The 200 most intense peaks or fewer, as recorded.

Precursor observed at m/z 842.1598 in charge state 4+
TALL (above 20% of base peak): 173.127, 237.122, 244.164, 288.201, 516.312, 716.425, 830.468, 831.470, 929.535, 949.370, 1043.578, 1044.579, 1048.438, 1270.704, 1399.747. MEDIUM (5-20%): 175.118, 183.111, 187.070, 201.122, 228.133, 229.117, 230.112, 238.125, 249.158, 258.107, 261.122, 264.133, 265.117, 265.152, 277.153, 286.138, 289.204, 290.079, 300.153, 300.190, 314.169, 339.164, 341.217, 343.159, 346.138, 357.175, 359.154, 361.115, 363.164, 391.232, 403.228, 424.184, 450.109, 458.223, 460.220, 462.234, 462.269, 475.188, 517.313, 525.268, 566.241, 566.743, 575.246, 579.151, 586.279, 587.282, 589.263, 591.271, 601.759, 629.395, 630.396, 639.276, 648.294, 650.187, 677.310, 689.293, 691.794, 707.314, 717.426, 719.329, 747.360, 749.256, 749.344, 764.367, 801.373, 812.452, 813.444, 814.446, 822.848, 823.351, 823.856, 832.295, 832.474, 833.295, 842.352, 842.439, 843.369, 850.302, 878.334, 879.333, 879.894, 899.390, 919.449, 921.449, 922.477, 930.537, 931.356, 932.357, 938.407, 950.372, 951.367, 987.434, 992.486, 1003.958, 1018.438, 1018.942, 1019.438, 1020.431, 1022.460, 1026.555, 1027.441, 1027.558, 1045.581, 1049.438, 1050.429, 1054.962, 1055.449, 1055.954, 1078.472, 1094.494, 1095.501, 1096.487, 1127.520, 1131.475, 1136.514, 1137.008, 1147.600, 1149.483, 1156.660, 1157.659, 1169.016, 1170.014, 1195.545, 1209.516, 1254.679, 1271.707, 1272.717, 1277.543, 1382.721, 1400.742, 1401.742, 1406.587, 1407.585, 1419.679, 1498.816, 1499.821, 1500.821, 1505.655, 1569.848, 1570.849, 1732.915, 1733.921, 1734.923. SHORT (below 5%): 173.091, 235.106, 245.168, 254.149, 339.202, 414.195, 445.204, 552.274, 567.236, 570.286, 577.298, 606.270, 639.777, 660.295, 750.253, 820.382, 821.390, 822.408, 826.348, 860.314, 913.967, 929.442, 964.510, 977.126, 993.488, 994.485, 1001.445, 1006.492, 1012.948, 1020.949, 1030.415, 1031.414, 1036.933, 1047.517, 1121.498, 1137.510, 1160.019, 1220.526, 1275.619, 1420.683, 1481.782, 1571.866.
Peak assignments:
internal TA 173.091
a2 173.127
y1 175.118
b2-18 183.111
internal GE 187.070
b2 201.122
internal VQ 228.133
internal EV 229.117
internal TAG 230.112
internal YA 235.106
internal AGE 258.107
internal GEV 286.138
y2 288.201
y2+i 289.204
internal C[Carbamidomethyl]E 290.079
internal EAV 300.153
b3 300.190
internal EVQ-18 339.164
internal VEN 343.159
internal EVQ 357.175
internal TAGE 359.154
internal C[Carbamidomethyl]EA 361.115
internal QYA 363.164
y3 403.228
internal GEVQ 414.195
internal C[Carbamidomethyl]EC[Carbamidomethyl] 450.109
b4 460.220
internal VQYA 462.234
y4 516.312
y4+i 517.313
internal C[Carbamidomethyl]EC[Carbamidomethyl]E 579.151
b5 589.263
y5 629.395
y5+i 630.396
y6 716.425
y6+i 717.426
y7-18 812.452
y7-17 813.444
y7-17+i 814.446
y7 830.468
y7+i 831.470
y7+2i 832.474
b7 878.334
b7+i 879.333
y16-17(2+) 922.477
y8 929.535
y8+i 930.537
b8-18 931.356
b8-18+i 932.357
b8 949.370
b8+i 950.372
y9-17 1026.555
y9-17+i 1027.558
y9 1043.578
y9+i 1044.579
y9+2i 1045.581
b9 1048.438
b9+i 1049.438
b10-18 1131.475
b10 1149.483
y10 1156.660
y10+i 1157.659
b11 1220.526
y11 1270.704
y11+i 1271.707
y11+2i 1272.717
b12 1277.543
y12-17 1382.721
y12 1399.747
y12+i 1400.742
y12+2i 1401.742
b13 1406.587
b13+i 1407.585
y13-17 1481.782
y13 1498.816
y13+i 1499.821
y13+2i 1500.821
b14 1505.655
y14 1569.848
y14+i 1570.849
y15 1732.915
y15+i 1733.921
y15+2i 1734.923
Possible sequences:
- SLVC[Carbamidomethyl]EC[Carbamidomethyl]EAVTAGEVQYAVENLNVNSLLDLR	very high
Mods: carbamidomethylation on C4 and carbamidomethylation on C6
Molecular formula: C142H233N39O51S2
Mass error: -5.3 ppm
Explained intensity: 59%
Observed mass: 3364.610 Da

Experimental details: Protease for the digest: trypsin. The measurements used Orbitrap Fusion Lumos as the mass spectrometer and HCD for fragmentation.